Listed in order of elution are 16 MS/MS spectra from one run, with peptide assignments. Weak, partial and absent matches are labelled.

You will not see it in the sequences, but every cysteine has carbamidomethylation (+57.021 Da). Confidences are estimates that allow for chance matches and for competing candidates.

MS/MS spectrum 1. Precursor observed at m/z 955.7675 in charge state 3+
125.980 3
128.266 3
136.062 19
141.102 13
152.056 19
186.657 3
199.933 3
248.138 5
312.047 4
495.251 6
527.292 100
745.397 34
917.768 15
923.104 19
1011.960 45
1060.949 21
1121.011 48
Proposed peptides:
- APPQTHLPSGASSGTGSASATHGGGS(ph)PPGTR | 35%
- APPQTHLPSGASSGTGSASAT(ph)HGGGSPPGTR | 5%
The doubt is over which residue is modified.
Fragment annotation under the best match:
y5	527.292
y24²⁺	1060.949
b5	495.251
b7	745.397
y24-H3PO4²⁺	1011.960
b3-H2O	248.138
b26-H3PO4²⁺	1121.011
a2	141.102
prec-H3PO4³⁺	923.104

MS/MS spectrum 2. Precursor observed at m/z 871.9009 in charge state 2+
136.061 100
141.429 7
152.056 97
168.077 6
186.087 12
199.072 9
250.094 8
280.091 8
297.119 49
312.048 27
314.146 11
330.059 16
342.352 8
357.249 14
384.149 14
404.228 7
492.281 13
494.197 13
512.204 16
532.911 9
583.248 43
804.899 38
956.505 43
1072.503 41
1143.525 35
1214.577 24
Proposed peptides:
- QGQSQAASSSSVTS(ph)PIK | 60%
- QGQSQAASSSSVT(ph)SPIK | 10%
- QGQSQAASSSS(ph)VTSPIK | 5%
- QGQSQAASSS(ph)SVTSPIK | 5%
The doubt is over which residue is modified.
Fragment annotation under the best match:
y3	357.249
y10	1072.503
y11	1143.525
y12	1214.577
b2	186.087
b3	314.146
b2-H2O	168.077
b3-NH3	297.119
b4-NH3	384.149
b5-NH3	512.204
b6-NH3	583.248

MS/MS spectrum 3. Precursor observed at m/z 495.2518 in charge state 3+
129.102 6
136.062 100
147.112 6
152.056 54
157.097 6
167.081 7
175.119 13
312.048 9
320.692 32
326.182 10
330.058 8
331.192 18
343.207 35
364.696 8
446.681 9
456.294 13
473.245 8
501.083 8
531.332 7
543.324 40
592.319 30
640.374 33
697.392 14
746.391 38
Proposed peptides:
- TPRPAS(ph)PGPSLPAR | 55%
- T(ph)PRPASPGPSLPAR | 45%
The doubt is over which residue is modified.
Fragment annotation under the best match:
y1	175.119
y3	343.207
y4	456.294
y5	543.324
y6	640.374
y6²⁺	320.692
y7	697.392
y3-NH3	326.182
b6-H3PO4	592.319
b8-H3PO4	746.391

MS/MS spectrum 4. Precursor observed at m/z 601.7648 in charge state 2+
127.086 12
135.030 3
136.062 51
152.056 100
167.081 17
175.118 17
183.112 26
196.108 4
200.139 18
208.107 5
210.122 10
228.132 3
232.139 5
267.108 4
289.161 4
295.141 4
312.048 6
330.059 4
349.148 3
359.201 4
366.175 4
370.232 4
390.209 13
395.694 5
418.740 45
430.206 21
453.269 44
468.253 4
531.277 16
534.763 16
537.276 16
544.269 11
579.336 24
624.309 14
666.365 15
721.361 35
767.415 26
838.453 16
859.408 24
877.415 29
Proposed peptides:
- QVSS(ph)PSFTNR | 95%
Precursor error: +1.8 ppm; Intensity explained: 24%; Backbone bonds with an ion: 7 of 9
Fragment annotation:
y1	175.118
y2	289.161
y3	390.209
y4	537.276
y5	624.309
y6	721.361
b2	228.132
y7-H3PO4²⁺	395.694
y8-H3PO4	877.415
b2-H2O	210.122
a2	200.139

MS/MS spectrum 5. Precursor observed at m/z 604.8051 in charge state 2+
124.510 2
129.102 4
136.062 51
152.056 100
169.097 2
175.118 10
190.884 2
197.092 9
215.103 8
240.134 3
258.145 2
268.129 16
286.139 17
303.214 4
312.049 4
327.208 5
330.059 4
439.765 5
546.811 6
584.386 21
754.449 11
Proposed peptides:
- (ac)-ATAATS(ph)PALKR | 98%
Precursor error: -0.5 ppm; Intensity explained: 36%; Backbone bonds with an ion: 5 of 10
Fragment annotation:
y1	175.118
y2	303.214
y5	584.386
b2	215.103
b3	286.139
y6-H3PO4²⁺	327.208
y7-H3PO4	754.449
b2-H2O	197.092
b3-H2O	268.129
a3	258.145

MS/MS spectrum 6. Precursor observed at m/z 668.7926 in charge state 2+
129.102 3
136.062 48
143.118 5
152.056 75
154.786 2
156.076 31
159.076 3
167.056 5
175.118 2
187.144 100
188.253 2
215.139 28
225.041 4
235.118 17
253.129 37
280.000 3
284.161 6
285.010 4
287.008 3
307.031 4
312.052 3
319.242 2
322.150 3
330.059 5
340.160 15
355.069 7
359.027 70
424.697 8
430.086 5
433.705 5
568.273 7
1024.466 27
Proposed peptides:
- TLSAS(ph)TQDLSPH | 65%
- TLSAST(ph)QDLSPH | 20%
- TLS(ph)ASTQDLSPH | 15%
The doubt is over which residue is modified.
Fragment annotation under the best match:
y1	156.076
y2	253.129
y3	340.160
y5	568.273
b2	215.139
y2-H2O	235.118
y3-H2O	322.150
y8-H3PO4²⁺	433.705
y10-H3PO4	1024.466
b3-H2O	284.161
a2	187.144
int. SA	159.076

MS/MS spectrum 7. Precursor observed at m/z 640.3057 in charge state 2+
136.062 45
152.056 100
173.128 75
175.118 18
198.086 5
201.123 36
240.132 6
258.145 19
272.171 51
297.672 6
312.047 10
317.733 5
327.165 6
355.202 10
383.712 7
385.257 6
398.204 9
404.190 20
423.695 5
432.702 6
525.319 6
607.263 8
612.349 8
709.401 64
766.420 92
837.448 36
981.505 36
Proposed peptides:
- SLGSAGPS(ph)GTLPR | 80%
- SLGSAGPSGT(ph)LPR | 20%
The doubt is over which residue is modified.
Fragment annotation under the best match:
y1	175.118
y2	272.171
y3	385.257
y7²⁺	404.190
y8²⁺	432.702
b2	201.123
b3	258.145
y6-H3PO4	612.349
y7-H3PO4	709.401
y7-H3PO4²⁺	355.202
y8-H3PO4	766.420
y8-H3PO4²⁺	383.712
y8-H2O²⁺	423.695
y9-H3PO4	837.448
y11-H3PO4	981.505
b3-H2O	240.132
b4-H2O	327.165
b5-H2O	398.204
a2	173.128

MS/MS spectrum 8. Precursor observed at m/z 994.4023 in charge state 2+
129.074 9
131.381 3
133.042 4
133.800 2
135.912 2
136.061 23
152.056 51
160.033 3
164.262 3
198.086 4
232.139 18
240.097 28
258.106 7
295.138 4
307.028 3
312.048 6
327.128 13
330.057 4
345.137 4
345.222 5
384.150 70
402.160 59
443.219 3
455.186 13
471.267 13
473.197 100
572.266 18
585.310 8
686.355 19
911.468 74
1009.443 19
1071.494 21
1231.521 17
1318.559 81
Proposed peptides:
- (ac)-SQSGAVSCCPGATNGS(ph)LGR | 98%
Precursor error: -1.2 ppm; Intensity explained: 83%; Backbone bonds with an ion: 8 of 18
Fragment annotation:
y2	232.139
y3	345.222
y10	1009.443
b2	258.106
b3	345.137
b4	402.160
b5	473.197
b6	572.266
y5-H3PO4	471.267
y6-H3PO4	585.310
y7-H3PO4	686.355
y10-H3PO4	911.468
y11-H3PO4	1071.494
y12-H3PO4	1231.521
y13-H3PO4	1318.559
b2-H2O	240.097
b3-H2O	327.128
b4-H2O	384.150
b5-H2O	455.186
immonium C(cam)	133.042

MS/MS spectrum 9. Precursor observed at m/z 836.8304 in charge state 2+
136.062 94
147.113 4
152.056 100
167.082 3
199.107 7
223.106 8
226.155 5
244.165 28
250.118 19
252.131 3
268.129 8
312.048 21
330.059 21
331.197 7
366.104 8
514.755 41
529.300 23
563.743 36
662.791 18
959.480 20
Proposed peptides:
- YSPTS(ph)PTYS(ph)PTSPK | 75%
- YSPTS(ph)PT(ph)YSPTSPK | 10%
- YSPT(ph)SPTYS(ph)PTSPK | 5%
The doubt is over which residue is modified.
Fragment annotation under the best match:
y1	147.113
y2	244.165
y3	331.197
y5	529.300
y2-H2O	226.155
y9-H3PO4	959.480
y10-H3PO4²⁺	563.743
y12-H3PO4²⁺	662.791
a2	223.106
int. PTS(ph)	366.104

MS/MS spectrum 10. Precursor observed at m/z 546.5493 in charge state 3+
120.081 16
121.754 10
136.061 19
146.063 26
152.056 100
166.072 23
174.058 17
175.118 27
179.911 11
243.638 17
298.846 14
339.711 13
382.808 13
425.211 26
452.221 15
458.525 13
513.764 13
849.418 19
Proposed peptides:
- (ac)-METM(ox)AS(ph)PGKDNYR | 75%
- (ac)-MET(ph)M(ox)ASPGKDNYR | 10%
The doubt is over which residue is modified.
Fragment annotation under the best match:
y1	175.118
y3	452.221
y7	849.418
y7²⁺	425.211
b1	174.058
a1	146.063

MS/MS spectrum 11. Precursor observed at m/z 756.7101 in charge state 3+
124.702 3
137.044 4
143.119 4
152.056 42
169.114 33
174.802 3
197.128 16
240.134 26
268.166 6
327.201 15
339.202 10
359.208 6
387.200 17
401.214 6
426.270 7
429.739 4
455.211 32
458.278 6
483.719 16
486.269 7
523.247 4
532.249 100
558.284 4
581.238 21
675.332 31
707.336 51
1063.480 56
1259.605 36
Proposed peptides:
- VPAAFPTKVPVPGPGS(ph)GGNGPER | 90%
Precursor error: -0.7 ppm; Intensity explained: 66%; Backbone bonds with an ion: 6 of 22
Fragment annotation:
y3	401.214
y12²⁺	581.238
b2	197.128
b3	268.166
b4	339.202
b5	486.269
y10-H3PO4²⁺	455.211
y11-H3PO4²⁺	483.719
y12-H3PO4	1063.480
y12-H3PO4²⁺	532.249
y14-H3PO4	1259.605
a5	458.278
int. PAA	240.134
int. PTK	327.201
int. PAAF	387.200
int. PTKV	426.270

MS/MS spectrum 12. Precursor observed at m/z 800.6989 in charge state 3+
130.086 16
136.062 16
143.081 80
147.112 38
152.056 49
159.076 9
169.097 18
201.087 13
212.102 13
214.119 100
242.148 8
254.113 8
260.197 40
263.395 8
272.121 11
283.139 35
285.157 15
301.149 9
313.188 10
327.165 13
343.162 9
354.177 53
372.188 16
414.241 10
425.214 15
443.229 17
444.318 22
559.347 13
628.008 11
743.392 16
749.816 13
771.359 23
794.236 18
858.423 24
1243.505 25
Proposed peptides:
- AAAASAAEAGIATTGTEDS(ph)DDALLK | 98%
Precursor error: +0.3 ppm; Intensity explained: 74%; Backbone bonds with an ion: 11 of 24
Fragment annotation:
y1	147.112
y2	260.197
y4	444.318
y5	559.347
y11	1243.505
b2	143.081
b3	214.119
b4	285.157
b5	372.188
b6	443.229
b10	771.359
y1-NH3	130.086
y7-H3PO4	743.392
y8-H3PO4	858.423
y14-H2O²⁺	749.816
b5-H2O	354.177
b6-H2O	425.214
int. AS	159.076
int. AE	201.087
int. AGI	242.148
int. AAAS	301.149
int. AGIA	313.188
int. AAEA	343.162

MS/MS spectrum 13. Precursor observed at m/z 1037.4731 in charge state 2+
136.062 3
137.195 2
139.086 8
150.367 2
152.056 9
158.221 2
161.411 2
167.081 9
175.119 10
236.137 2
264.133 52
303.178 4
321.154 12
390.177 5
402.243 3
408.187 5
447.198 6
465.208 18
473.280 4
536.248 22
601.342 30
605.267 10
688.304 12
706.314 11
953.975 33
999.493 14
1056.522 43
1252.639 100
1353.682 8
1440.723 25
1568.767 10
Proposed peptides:
- S(ph)PPGSGASTPVGPWDQAVQR | 99%
Precursor error: -0.0 ppm; Intensity explained: 85%; Backbone bonds with an ion: 12 of 19
Fragment annotation:
y1	175.119
y2	303.178
y3	402.243
y4	473.280
y5	601.342
y8	999.493
y9	1056.522
y11	1252.639
y12	1353.682
y13	1440.723
y15	1568.767
y19²⁺	953.975
b2-H3PO4	167.081
b3-H3PO4	264.133
b4-H3PO4	321.154
b5-H3PO4	408.187
b6-H3PO4	465.208
b7-H3PO4	536.248

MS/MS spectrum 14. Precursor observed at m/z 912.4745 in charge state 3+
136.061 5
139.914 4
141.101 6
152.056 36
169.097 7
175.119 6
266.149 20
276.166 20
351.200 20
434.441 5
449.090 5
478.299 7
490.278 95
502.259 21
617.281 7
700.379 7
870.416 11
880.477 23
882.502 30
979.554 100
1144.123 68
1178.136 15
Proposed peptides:
- APLS(ph)PSLNSRPSPISATPPALVPETR | 85%
Precursor error: -1.4 ppm; Intensity explained: 81%; Backbone bonds with an ion: 7 of 25
Fragment annotation:
y1	175.119
y2	276.166
y4	502.259
y8	882.502
y9	979.554
y9²⁺	490.278
y22²⁺	1144.123
b2	169.097
b4-H3PO4	351.200
b14-H3PO4²⁺	700.379
b17-NH3²⁺	870.416
a2	141.101
int. PPA	266.149
int. PPALV	478.299

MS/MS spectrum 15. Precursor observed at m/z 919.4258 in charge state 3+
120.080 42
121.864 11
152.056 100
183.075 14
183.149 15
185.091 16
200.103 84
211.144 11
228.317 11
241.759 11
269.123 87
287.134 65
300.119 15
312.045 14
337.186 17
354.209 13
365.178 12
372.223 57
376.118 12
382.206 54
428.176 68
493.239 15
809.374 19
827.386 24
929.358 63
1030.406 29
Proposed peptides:
- AQSLPSDQPVGTFSPLTTSDTSS(ph)PQK | 45%
- AQSLPSDQPVGTFSPLTTSDTS(ph)SPQK | 5%
The doubt is over which residue is modified.
Fragment annotation under the best match:
y3	372.223
y8	929.358
y9	1030.406
b2	200.103
b3	287.134
b8	827.386
y3-H2O	354.209
b2-NH3	183.075
b3-H2O	269.123
b4-H2O	382.206
b8-H2O	809.374
int. LP-CO	183.149
int. PS	185.091
int. LP	211.144
int. PSD	300.119
int. PSDQ	428.176
immonium F	120.080

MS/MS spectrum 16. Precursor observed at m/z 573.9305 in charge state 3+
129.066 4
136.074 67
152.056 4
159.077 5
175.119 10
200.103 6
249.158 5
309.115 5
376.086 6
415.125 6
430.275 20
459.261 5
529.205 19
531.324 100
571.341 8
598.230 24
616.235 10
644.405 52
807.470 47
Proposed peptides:
- AS(ph)GEMASAQYITAALR | 50%
- ASGEMAS(ph)AQYITAALR | 40%
The doubt is over which residue is modified.
Fragment annotation under the best match:
y1	175.119
y4	430.275
y5	531.324
y6	644.405
y7	807.470
y8-H2O²⁺	459.261
b6-H3PO4	529.205
b7-H3PO4	616.235
int. AS	159.077
int. AQ	200.103
immonium Y	136.074

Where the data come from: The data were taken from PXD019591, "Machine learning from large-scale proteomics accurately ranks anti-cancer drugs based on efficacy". This sample is of Homo sapiens origin. The sample: material: cancer cell line. Digestion enzyme: trypsin. Measured on Q Exactive Plus.